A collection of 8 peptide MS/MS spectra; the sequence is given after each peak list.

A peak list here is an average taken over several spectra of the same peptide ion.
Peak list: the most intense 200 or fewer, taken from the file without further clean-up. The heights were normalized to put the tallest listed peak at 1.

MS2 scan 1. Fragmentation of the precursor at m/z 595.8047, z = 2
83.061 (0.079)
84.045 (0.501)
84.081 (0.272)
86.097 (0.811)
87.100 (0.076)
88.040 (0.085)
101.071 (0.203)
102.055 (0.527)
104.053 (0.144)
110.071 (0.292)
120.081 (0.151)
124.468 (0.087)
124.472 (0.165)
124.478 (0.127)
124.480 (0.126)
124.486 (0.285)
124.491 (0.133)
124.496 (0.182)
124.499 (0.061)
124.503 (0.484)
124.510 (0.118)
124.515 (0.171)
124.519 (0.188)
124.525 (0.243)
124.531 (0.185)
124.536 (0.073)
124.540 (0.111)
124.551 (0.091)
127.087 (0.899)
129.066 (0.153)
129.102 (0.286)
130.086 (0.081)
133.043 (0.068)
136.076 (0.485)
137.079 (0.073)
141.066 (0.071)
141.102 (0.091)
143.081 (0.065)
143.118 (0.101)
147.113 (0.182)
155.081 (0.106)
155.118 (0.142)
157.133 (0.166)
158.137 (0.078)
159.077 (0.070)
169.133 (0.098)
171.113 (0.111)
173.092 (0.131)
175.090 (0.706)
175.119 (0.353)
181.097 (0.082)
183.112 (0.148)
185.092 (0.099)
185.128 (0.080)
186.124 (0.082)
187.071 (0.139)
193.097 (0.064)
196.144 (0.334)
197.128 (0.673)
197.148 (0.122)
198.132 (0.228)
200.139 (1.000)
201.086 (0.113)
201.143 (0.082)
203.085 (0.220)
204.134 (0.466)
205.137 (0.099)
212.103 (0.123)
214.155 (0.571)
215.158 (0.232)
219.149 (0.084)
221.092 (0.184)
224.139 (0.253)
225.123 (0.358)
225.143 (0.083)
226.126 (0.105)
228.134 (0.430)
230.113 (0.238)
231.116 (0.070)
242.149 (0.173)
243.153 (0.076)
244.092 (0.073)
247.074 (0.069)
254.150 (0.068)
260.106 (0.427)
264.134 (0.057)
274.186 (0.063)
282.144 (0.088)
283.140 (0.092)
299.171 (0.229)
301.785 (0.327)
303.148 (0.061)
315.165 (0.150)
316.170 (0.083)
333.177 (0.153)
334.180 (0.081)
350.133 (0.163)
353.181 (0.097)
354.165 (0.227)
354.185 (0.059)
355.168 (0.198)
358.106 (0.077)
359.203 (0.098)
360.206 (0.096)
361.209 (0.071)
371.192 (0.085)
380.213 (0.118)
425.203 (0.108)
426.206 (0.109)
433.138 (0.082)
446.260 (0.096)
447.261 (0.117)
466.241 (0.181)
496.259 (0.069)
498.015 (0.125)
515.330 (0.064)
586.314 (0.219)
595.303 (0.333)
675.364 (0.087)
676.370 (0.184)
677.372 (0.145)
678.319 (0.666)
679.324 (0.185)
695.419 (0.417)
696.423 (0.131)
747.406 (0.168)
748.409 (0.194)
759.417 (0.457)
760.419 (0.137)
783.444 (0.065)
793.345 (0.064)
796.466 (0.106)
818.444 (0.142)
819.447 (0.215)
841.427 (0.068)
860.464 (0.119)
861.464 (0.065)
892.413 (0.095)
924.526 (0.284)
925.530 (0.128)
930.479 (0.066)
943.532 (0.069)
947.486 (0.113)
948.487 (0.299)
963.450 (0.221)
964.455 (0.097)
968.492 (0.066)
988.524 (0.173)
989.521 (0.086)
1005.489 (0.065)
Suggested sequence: AMGATPM[+15.9949]QIVR 0.99
Interpreted peaks: 84.045 immonium Q-NH3, 86.097 immonium L/I, 87.100 immonium L/I isotope, 101.071 immonium Q, 104.053 immonium M, 175.090 a2, 175.119 y1, 203.085 b2, 260.106 b3, 274.186 y2, 380.213 y6 2+, 515.330 y4, 695.419 y6-CH4SO, 696.423 y6-CH4SO isotope, 759.417 y6, 760.419 y6 isotope, 796.466 y7-CH4SO, 860.464 y7, 861.464 y7 isotope, 924.526 y9-CH4SO, 925.530 y9-CH4SO isotope, 988.524 y9, 989.521 y9 isotope

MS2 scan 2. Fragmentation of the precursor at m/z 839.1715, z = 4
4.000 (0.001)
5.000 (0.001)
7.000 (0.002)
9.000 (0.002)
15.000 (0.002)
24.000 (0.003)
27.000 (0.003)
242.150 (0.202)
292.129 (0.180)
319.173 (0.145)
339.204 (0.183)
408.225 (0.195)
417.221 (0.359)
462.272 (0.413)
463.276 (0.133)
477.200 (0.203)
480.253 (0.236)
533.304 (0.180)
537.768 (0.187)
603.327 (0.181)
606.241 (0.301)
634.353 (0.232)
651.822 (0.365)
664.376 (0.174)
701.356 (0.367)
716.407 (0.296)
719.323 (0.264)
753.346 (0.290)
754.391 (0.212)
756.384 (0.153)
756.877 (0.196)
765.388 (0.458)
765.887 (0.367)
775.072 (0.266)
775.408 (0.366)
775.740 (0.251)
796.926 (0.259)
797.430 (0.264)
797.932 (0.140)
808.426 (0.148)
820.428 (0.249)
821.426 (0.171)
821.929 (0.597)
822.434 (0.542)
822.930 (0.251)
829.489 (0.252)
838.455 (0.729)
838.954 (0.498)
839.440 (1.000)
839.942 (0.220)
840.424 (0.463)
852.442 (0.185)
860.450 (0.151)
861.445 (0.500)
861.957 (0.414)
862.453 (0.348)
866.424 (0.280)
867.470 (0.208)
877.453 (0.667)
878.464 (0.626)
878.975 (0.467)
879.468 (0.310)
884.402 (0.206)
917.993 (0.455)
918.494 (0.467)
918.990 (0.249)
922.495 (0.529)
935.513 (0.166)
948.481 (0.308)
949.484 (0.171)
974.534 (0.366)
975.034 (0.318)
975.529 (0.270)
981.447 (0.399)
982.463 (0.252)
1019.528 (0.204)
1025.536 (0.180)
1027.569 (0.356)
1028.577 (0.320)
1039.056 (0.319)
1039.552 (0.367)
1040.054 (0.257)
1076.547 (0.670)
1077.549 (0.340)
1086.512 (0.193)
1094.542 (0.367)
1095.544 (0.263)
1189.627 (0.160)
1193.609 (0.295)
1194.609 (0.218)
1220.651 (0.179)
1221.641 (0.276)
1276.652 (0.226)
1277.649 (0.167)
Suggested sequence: AAPSYEELSNSQELLETGIKVIDLMC[+57.0215]PFAK 0.90
Interpreted peaks: 462.272 y4, 463.276 y4 isotope, 477.200 internal-PSYE, 606.241 internal-PSYEE, 719.323 internal-PSYEEL, 753.346 y6, 796.926 y14 2+, 797.430 y14 2+ isotope, 797.932 y14 2+ 2nd isotope, 852.442 y15-H2O 2+, 861.445 y15 2+, 861.957 y15 2+ isotope, 862.453 y15 2+ 2nd isotope, 866.424 y7, 917.993 y16 2+, 918.494 y16 2+ isotope, 918.990 y16 2+ 2nd isotope, 974.534 y17 2+, 975.034 y17 2+ isotope, 975.529 y17 2+ 2nd isotope, 981.447 y8, 982.463 y8 isotope, 1039.056 y18 2+, 1039.552 y18 2+ isotope, 1040.054 y18 2+ 2nd isotope, 1076.547 y9-H2O, 1077.549 y9-H2O isotope, 1094.542 y9, 1095.544 y9 isotope, 1193.609 y10, 1194.609 y10 isotope

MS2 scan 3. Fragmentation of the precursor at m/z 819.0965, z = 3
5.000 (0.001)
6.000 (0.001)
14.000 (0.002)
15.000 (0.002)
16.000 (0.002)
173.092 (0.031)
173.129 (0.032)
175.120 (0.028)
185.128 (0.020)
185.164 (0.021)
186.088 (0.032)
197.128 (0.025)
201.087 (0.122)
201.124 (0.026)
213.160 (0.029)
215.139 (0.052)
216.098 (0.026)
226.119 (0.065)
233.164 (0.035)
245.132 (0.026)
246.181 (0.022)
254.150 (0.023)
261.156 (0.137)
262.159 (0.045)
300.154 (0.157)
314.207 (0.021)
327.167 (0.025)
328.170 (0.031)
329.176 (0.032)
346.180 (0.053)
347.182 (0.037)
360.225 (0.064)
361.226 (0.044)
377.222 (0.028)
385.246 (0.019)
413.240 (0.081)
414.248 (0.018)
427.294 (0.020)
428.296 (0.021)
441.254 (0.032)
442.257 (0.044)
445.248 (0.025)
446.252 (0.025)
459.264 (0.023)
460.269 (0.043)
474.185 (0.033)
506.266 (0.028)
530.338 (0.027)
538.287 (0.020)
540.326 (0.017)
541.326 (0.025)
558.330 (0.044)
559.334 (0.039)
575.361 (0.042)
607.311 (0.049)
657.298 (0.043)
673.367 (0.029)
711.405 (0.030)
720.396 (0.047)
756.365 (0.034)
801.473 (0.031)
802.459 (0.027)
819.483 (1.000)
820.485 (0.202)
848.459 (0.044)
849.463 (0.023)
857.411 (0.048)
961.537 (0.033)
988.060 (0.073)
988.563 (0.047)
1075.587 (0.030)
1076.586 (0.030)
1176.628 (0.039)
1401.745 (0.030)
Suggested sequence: AEVLINAIDDPQTNLQLTEMVK 0.99
Interpreted peaks: 173.092 a2, 201.087 b2, 246.181 y2, 300.154 b3, 327.167 internal-PQT, 329.176 internal-TNL, 377.222 y3, 385.246 a4, 413.240 b4, 414.248 b4 isotope, 506.266 y4, 538.287 y9 2+, 607.311 y5, 711.405 b7, 720.396 y6, 848.459 y7, 849.463 y7 isotope, 961.537 y8, 1075.587 y9, 1076.586 y9 isotope, 1176.628 y10, 1401.745 y12

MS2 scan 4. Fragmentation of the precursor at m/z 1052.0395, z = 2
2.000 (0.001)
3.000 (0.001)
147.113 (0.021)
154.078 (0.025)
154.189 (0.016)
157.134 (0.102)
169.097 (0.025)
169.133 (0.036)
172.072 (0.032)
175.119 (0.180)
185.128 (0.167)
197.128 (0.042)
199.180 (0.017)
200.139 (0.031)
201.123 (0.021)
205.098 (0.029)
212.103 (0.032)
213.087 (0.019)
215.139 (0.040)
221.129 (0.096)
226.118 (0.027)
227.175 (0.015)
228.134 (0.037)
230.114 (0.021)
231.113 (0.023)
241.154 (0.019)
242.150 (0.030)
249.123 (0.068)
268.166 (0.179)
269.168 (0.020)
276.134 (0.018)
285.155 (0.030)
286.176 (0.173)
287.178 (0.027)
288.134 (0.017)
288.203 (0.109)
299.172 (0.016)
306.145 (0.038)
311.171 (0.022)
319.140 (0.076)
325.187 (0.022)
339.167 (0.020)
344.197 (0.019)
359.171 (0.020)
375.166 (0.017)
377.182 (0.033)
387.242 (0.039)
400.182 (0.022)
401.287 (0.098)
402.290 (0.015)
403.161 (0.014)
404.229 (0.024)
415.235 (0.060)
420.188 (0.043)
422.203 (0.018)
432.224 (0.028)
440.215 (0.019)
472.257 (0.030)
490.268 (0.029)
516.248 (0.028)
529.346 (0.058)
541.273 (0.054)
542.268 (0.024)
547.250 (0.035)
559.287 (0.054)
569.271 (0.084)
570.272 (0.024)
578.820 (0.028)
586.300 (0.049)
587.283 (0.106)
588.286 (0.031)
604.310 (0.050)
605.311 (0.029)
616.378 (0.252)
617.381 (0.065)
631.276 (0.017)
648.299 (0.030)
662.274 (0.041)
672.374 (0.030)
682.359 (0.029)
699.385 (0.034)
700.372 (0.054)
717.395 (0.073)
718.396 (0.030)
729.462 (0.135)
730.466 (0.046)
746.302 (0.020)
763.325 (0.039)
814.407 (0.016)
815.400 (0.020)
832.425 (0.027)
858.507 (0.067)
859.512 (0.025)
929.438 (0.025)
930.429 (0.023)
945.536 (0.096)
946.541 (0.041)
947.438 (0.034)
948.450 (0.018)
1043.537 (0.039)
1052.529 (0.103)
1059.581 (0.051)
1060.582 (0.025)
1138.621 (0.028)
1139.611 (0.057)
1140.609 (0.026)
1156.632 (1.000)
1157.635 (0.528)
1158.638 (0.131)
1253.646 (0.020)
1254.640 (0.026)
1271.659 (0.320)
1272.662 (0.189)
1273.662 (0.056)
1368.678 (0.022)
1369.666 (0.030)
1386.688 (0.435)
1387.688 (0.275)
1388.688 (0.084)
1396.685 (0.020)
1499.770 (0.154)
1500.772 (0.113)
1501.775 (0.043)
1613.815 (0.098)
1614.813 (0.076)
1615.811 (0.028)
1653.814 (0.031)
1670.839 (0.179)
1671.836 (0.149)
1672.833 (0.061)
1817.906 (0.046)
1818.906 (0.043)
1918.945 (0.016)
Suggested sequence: ALTFGNLDDPNSEISQLLR 0.99
Interpreted peaks: 157.134 a2, 172.072 internal-GN, 175.119 y1, 185.128 b2, 197.128 internal-LT-H2O, 199.180 internal-LL-CO, 200.139 internal-NL-CO, 201.123 internal-IS, 205.098 internal-FG, 212.103 internal-PN, 213.087 internal-DP, 215.139 internal-LT, 221.129 internal-TF-CO, 227.175 internal-LL, 228.134 internal-NL, 231.113 internal-TF-H2O, 242.150 internal-QL, 249.123 internal-TF, 268.166 b3-H2O, 269.168 b3-H2O isotope, 285.155 internal-GNL, 286.176 b3, 287.178 b3 isotope, 288.134 internal-TFG-H2O, 288.203 y2, 306.145 internal-TFG, 319.140 internal-FGN, 400.182 internal-GNLD, 401.287 y3, 402.290 y3 isotope, 415.235 b4-H2O, 420.188 internal-TFGN, 432.224 internal-FGNL, 472.257 b5-H2O, 490.268 b5, 529.346 y4, 578.820 y10 2+, 586.300 b6-H2O, 587.283 b6-NH3, 588.286 b6-NH3 isotope, 604.310 b6, 605.311 b6 isotope, 616.378 y5, 617.381 y5 isotope, 699.385 b7-H2O, 700.372 b7-NH3, 717.395 b7, 718.396 b7 isotope, 729.462 y6, 730.466 y6 isotope, 814.407 b8-H2O, 815.400 b8-NH3, 832.425 b8, 858.507 y7, 859.512 y7 isotope, 929.438 b9-H2O, 930.429 b9-NH3, 945.536 y8, 946.541 y8 isotope, 1059.581 y9, 1060.582 y9 isotope, 1138.621 y10-H2O, 1139.611 y10-NH3, 1140.609 y10-NH3 isotope, 1156.632 y10, 1157.635 y10 isotope, 1158.638 y10 2nd isotope, 1253.646 y11-H2O, 1254.640 y11-NH3, 1271.659 y11, 1272.662 y11 isotope, 1273.662 y11 2nd isotope, 1368.678 y12-H2O, 1369.666 y12-NH3, 1386.688 y12, 1387.688 y12 isotope, 1388.688 y12 2nd isotope, 1499.770 y13, 1500.772 y13 isotope, 1501.775 y13 2nd isotope, 1613.815 y14, 1614.813 y14 isotope, 1615.811 y14 2nd isotope, 1653.814 y15-NH3, 1670.839 y15, 1671.836 y15 isotope, 1672.833 y15 2nd isotope, 1817.906 y16, 1818.906 y16 isotope, 1918.945 y17

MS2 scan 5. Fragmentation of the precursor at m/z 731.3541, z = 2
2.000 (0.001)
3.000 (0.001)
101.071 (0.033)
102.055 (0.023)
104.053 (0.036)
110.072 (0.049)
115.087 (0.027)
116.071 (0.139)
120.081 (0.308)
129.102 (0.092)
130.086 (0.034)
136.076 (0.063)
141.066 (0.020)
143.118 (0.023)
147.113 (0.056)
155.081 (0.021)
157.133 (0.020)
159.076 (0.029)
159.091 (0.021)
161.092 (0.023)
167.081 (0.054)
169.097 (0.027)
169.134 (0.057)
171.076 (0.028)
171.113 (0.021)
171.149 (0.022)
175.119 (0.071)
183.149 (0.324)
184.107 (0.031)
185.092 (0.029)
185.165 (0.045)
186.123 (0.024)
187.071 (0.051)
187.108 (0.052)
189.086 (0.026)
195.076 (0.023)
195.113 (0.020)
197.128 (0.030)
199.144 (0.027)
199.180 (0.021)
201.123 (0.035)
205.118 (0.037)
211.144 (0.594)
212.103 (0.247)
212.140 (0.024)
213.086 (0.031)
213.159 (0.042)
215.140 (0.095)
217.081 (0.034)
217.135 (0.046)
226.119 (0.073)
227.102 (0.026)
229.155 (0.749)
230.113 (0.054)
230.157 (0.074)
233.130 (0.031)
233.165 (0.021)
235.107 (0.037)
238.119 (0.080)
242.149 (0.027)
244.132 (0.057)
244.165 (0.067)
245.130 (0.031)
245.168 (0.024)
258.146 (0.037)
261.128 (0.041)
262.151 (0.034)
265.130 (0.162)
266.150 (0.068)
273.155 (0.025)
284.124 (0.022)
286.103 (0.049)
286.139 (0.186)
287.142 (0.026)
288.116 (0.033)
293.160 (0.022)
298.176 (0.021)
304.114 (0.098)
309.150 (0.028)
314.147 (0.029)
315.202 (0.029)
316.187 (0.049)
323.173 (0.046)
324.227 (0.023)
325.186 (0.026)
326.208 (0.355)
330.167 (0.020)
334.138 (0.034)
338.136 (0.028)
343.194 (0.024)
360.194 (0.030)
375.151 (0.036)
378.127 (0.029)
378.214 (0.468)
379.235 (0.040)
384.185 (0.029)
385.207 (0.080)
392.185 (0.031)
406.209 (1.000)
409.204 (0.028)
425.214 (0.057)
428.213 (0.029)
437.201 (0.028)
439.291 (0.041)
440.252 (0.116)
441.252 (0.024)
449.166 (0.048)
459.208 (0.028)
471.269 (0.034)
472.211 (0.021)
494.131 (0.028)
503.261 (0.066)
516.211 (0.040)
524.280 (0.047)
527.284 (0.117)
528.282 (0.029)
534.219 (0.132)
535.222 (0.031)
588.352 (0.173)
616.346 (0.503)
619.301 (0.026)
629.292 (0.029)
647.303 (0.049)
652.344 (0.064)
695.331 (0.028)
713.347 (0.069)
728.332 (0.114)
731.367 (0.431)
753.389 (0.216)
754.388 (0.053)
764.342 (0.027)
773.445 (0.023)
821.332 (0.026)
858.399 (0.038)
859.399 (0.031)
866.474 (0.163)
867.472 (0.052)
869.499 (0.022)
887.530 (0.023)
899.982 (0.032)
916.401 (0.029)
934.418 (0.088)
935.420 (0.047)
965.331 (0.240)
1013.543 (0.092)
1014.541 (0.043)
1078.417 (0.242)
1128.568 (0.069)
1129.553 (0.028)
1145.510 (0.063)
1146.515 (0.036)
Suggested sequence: ADFDFLTQVYSR 0.90
Interpreted peaks: 101.071 immonium Q, 120.081 immonium F, 136.076 immonium Y, 159.076 a2, 175.119 y1, 187.071 b2, 262.151 y2, 334.138 b3, 425.214 y3, 449.166 b4, 524.280 y4, 652.344 y5, 753.389 y6, 754.388 y6 isotope, 866.474 y7, 867.472 y7 isotope, 1013.543 y8, 1014.541 y8 isotope, 1128.568 y9, 1129.553 y9 isotope

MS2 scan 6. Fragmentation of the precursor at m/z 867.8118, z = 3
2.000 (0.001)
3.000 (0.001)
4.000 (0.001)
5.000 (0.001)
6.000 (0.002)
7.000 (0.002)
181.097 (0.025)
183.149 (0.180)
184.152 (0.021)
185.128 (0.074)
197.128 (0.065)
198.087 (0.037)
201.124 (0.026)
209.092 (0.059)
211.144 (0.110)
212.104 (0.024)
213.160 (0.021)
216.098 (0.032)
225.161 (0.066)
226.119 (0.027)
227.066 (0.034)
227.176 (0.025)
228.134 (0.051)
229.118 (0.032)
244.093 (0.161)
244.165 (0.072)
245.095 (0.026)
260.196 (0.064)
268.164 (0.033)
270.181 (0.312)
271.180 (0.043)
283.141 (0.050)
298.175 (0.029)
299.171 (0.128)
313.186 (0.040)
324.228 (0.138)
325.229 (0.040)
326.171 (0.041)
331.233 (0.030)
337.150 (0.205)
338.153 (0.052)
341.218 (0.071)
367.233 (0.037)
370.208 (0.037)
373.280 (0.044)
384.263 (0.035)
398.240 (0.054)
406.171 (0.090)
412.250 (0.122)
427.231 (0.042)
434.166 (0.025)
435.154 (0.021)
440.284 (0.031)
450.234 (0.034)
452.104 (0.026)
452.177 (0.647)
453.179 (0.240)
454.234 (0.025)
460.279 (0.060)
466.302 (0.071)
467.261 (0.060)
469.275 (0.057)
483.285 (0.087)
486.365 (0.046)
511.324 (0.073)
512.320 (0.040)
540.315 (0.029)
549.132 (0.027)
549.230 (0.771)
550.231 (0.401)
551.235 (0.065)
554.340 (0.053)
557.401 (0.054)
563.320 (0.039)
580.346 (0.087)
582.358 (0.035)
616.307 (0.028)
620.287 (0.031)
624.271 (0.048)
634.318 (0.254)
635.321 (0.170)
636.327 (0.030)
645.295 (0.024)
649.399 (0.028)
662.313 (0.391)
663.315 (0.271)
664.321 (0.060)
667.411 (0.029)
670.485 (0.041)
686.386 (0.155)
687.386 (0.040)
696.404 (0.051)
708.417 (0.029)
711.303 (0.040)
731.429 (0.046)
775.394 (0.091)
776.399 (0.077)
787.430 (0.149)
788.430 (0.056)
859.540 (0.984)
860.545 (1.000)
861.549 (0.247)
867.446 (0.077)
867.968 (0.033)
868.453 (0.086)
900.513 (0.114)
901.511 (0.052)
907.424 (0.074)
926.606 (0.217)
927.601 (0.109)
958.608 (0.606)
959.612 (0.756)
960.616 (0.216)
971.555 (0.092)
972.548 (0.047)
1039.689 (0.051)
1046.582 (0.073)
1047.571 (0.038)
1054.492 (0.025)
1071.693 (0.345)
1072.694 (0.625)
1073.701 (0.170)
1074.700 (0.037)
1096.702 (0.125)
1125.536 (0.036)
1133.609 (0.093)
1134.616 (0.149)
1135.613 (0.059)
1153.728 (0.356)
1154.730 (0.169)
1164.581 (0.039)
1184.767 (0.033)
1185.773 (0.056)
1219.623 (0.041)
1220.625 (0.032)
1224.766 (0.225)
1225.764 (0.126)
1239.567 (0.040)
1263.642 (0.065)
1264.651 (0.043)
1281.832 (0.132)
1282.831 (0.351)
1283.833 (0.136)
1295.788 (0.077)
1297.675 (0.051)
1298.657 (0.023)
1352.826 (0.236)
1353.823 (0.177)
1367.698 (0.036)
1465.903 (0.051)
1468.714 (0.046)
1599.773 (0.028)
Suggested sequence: ALNPAIPVLIMTAYSSVETAVEALK 0.90
Interpreted peaks: 185.128 b2, 260.196 y2, 271.180 a3, 299.171 b3, 331.233 y3, 450.234 b5-NH3, 460.279 y4, 467.261 b5, 563.320 b6-NH3, 580.346 b6, 731.429 y7, 1046.582 y10, 1047.571 y10 isotope, 1133.609 y11, 1367.698 y13, 1599.773 y15

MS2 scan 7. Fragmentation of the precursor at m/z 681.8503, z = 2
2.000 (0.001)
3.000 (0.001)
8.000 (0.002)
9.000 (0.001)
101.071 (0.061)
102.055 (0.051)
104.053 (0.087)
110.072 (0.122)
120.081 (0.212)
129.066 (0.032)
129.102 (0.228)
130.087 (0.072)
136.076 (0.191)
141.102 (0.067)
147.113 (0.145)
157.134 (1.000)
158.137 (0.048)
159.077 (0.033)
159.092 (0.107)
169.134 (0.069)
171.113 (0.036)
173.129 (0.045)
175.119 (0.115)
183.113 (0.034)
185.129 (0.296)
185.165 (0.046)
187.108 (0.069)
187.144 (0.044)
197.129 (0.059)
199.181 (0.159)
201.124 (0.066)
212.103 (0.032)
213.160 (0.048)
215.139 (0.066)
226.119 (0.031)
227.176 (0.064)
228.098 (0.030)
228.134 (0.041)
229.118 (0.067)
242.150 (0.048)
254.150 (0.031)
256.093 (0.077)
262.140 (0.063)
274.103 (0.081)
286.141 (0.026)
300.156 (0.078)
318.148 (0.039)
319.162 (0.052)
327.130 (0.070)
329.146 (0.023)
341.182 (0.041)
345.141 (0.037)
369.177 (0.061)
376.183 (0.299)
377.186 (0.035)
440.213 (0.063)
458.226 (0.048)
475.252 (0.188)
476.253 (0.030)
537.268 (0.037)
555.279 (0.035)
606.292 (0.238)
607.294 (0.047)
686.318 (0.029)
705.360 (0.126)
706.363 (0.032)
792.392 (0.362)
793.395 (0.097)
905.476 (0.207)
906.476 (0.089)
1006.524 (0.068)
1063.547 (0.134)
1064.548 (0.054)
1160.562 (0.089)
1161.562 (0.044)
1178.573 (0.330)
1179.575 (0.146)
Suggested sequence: AIDGTLSVMVGGDK 0.99
Interpreted peaks: 104.053 immonium M, 129.102 y1-H2O, 130.087 y1-NH3, 147.113 y1, 157.134 a2, 158.137 a2 isotope, 159.077 internal-GT, 173.129 internal-LS-CO, 183.113 internal-LS-H2O, 185.129 b2, 187.108 internal-SV, 187.144 internal-TL-CO, 197.129 internal-TL-H2O, 201.124 internal-LS, 215.139 internal-TL, 229.118 internal-ID, 256.093 internal-DGT-H2O, 262.140 y2, 274.103 internal-DGT, 286.141 internal-IDG, 300.156 b3, 318.148 internal-SVM, 319.162 y3, 329.146 internal-VGGD, 376.183 y4, 377.186 y4 isotope, 440.213 b5-H2O, 458.226 b5, 475.252 y5, 476.253 y5 isotope, 606.292 y6, 607.294 y6 isotope, 705.360 y7, 706.363 y7 isotope, 792.392 y8, 793.395 y8 isotope, 905.476 y9, 906.476 y9 isotope, 1006.524 y10, 1063.547 y11, 1064.548 y11 isotope, 1160.562 y12-H2O, 1161.562 y12-H2O isotope, 1178.573 y12, 1179.575 y12 isotope

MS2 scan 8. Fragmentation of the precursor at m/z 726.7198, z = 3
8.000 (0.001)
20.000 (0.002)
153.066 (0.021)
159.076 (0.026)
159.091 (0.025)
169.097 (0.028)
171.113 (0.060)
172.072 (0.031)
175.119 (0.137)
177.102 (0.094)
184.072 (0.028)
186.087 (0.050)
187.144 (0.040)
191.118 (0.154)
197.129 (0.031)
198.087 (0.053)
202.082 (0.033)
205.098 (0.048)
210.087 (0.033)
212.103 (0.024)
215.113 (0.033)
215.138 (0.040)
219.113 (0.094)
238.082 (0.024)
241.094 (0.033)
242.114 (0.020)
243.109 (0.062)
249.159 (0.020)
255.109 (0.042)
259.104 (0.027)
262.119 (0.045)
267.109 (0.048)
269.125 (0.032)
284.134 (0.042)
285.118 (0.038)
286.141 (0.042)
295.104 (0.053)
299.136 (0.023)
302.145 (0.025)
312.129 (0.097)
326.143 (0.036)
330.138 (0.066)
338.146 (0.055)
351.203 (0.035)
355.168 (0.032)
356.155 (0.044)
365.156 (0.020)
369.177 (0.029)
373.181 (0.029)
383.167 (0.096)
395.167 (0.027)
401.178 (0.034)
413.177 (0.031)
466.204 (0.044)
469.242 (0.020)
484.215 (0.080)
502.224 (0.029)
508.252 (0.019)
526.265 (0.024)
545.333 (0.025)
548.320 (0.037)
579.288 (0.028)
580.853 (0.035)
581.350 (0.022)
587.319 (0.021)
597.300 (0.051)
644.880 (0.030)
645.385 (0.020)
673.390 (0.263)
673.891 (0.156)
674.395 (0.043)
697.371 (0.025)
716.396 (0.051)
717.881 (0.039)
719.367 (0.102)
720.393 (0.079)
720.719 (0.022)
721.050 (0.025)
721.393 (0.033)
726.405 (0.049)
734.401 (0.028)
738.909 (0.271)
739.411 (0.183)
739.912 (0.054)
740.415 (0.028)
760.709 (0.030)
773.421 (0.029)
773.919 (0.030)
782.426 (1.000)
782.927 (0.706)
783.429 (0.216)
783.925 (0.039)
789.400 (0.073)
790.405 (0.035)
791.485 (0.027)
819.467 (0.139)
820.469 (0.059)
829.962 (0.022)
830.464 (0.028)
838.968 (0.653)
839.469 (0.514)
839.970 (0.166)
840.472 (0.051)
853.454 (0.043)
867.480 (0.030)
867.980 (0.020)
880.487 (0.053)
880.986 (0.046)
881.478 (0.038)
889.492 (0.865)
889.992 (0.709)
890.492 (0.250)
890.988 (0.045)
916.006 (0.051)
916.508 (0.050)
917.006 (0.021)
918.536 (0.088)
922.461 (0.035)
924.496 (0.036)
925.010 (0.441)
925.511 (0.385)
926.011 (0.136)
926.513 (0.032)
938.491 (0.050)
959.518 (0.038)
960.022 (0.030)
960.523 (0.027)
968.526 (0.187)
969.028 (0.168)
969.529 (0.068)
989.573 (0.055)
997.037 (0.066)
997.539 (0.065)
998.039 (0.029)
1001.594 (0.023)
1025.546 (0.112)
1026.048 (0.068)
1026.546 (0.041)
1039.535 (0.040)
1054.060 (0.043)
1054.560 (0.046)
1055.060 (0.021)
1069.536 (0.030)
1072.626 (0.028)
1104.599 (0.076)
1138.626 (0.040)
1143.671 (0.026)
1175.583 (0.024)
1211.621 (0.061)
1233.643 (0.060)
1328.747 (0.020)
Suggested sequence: AGGGSATLSMGQAAARFGLSLVR 0.99
Interpreted peaks: 159.076 internal-SA, 171.113 internal-GL, 172.072 internal-GGG, 175.119 y1, 177.102 internal-FG-CO, 184.072 internal-GGS-H2O, 186.087 b3, 187.144 internal-TL-CO, 197.129 internal-TL-H2O, 202.082 internal-GGS, 205.098 internal-FG, 215.113 a4, 215.138 internal-TL, 243.109 b4, 259.104 internal-GGGS, 302.145 a5, 312.129 b5-H2O, 330.138 b5, 373.181 a6, 383.167 b6-H2O, 401.178 b6, 484.215 b7-H2O, 502.224 b7, 545.333 y10 2+, 580.853 y11 2+, 581.350 y11 2+ isotope, 597.300 b8-H2O, 644.880 y12 2+, 645.385 y12 2+ isotope, 673.390 y13 2+, 673.891 y13 2+ isotope, 674.395 y13 2+ 2nd isotope, 738.909 y14 2+, 739.411 y14 2+ isotope, 739.912 y14 2+ 2nd isotope, 740.415 y14 2+ 3rd isotope, 773.421 y15-H2O 2+, 773.919 y15-H2O 2+ isotope, 782.426 y15 2+, 782.927 y15 2+ isotope, 783.429 y15 2+ 2nd isotope, 783.925 y15 2+ 3rd isotope, 791.485 y7, 829.962 y16-H2O 2+, 830.464 y16-H2O 2+ isotope, 838.968 y16 2+, 839.469 y16 2+ isotope, 839.970 y16 2+ 2nd isotope, 840.472 y16 2+ 3rd isotope, 880.487 y17-H2O 2+, 880.986 y17-H2O 2+ isotope, 881.478 y17-H2O 2+ 2nd isotope, 889.492 y17 2+, 889.992 y17 2+ isotope, 890.492 y17 2+ 2nd isotope, 890.988 y17 2+ 3rd isotope, 916.006 y18-H2O 2+, 916.508 y18-H2O 2+ isotope, 917.006 y18-H2O 2+ 2nd isotope, 925.010 y18 2+, 925.511 y18 2+ isotope, 926.011 y18 2+ 2nd isotope, 926.513 y18 2+ 3rd isotope, 959.518 y19-H2O 2+, 960.022 y19-H2O 2+ isotope, 960.523 y19-H2O 2+ 2nd isotope, 968.526 y19 2+, 969.028 y19 2+ isotope, 969.529 y19 2+ 2nd isotope, 997.037 y20 2+, 997.539 y20 2+ isotope, 998.039 y20 2+ 2nd isotope, 1001.594 y9-NH3, 1025.546 y21 2+, 1026.048 y21 2+ isotope, 1026.546 y21 2+ 2nd isotope, 1054.060 y22 2+, 1054.560 y22 2+ isotope, 1055.060 y22 2+ 2nd isotope, 1072.626 y10-NH3, 1143.671 y11-NH3, 1328.747 y13-NH3

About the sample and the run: The biological material was derived from Escherichia coli. Fragmented using HCD.